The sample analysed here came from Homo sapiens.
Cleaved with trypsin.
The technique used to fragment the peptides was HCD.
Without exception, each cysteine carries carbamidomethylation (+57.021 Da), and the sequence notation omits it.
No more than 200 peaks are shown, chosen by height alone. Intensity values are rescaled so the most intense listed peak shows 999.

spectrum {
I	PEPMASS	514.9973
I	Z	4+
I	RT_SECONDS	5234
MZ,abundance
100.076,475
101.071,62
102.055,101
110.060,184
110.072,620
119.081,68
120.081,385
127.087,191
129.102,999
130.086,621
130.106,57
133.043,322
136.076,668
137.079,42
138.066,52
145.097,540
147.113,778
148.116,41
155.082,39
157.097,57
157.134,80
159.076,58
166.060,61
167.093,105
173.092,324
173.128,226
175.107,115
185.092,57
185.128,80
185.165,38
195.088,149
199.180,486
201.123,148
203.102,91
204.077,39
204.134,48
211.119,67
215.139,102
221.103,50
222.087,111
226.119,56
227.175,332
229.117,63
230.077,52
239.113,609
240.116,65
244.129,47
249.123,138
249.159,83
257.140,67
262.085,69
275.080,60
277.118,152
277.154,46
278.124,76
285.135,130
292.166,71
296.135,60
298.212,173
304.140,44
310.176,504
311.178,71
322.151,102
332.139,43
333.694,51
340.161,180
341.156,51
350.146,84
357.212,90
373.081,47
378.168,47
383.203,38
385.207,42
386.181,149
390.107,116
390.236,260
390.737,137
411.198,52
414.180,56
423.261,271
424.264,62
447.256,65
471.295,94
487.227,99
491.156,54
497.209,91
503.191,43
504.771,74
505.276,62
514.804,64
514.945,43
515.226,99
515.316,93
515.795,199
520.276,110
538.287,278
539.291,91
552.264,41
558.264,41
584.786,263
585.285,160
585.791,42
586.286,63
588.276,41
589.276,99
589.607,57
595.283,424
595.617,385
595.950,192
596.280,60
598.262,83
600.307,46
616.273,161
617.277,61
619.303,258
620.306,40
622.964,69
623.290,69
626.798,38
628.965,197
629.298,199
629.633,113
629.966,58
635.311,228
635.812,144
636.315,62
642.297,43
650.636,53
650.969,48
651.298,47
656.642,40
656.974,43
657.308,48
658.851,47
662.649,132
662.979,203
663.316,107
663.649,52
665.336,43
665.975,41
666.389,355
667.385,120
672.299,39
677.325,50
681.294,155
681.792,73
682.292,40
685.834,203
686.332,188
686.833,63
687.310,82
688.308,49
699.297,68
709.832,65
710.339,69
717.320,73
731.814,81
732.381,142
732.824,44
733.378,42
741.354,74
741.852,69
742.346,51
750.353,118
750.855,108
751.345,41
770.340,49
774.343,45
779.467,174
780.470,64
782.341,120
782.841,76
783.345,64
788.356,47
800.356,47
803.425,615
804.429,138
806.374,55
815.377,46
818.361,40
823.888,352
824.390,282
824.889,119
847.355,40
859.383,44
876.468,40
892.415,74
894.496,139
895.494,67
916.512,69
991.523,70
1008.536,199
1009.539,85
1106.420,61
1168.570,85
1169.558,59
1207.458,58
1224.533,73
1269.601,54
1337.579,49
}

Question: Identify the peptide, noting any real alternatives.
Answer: ATTHFETTCDDIKNIYK (very high, 99%)

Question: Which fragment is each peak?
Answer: imm. E 102.055; imm. H 110.072; imm. F 120.081; y_1-H2O 129.102; y_1-NH3 130.086; y_1-H2O M+1 130.106; imm. C(cam) 133.043; imm. Y 136.076; imm. Y M+1 137.079; a_2 145.097; y_1 147.113; y_1 M+1 148.116; b_2-H2O 155.082; b_2 173.092; y_2-H2O 292.166; y_2 310.176; y_2 M+1 311.178; internal-TTH-H2O 322.151; internal-TTH 340.161; internal-DIK 357.212; internal-FET 378.168; a_4 383.203; internal-THF 386.181; b_4 411.198; internal-HFE 414.180; y_3 423.261; y_3 M+1 424.264; y_7^2 447.256; internal-TTHF 487.227; y_8^2 504.771; y_8^2 M+1 505.276; internal-THFE 515.226; y_4-NH3 520.276; b_5 558.264; y_9^2 584.786; y_9^2 M+1 585.285; y_9^2 M+2 585.791; y_14^3 595.283; y_14^3 M+1 595.617; y_14^3 M+2 595.950; y_14^3 M+3 596.280; y_10-NH3^2 626.798; y_15^3 628.965; y_15^3 M+1 629.298; y_15^3 M+2 629.633; y_15^3 M+3 629.966; y_10^2 635.311; y_10^2 M+1 635.812; y_10^2 M+2 636.315; y_16^3 662.649; y_16^3 M+1 662.979; y_16^3 M+2 663.316; y_16^3 M+3 663.649; y_11-NH3^2 677.325; y_11^2 685.834; y_11^2 M+1 686.332; y_11^2 M+2 686.833; b_6 687.310; b_6 M+1 688.308; y_12-H2O^2 741.354; y_12-H2O^2 M+1 741.852; y_12^2 750.353; y_12^2 M+1 750.855; b_7-H2O 770.340; b_7 788.356; y_13-NH3^2 815.377; y_13^2 823.888; y_13^2 M+1 824.390; y_13^2 M+2 824.889; y_14^2 892.415; y_8 1008.536; y_8 M+1 1009.539; y_9 1168.570

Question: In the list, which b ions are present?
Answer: b2, b4, b5, b6 and b7.

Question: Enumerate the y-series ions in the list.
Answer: y1, y2, y3, y7, y8, y9, y10, y11, y12, y13, y14, y15 and y16.

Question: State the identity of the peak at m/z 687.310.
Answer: m/z 687.310 is due to b_6, that is, the first 6 residues (ATTHFE), charge 1+.

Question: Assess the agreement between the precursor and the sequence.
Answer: The error is +1.4 ppm, given a calculated m/z of 514.9966.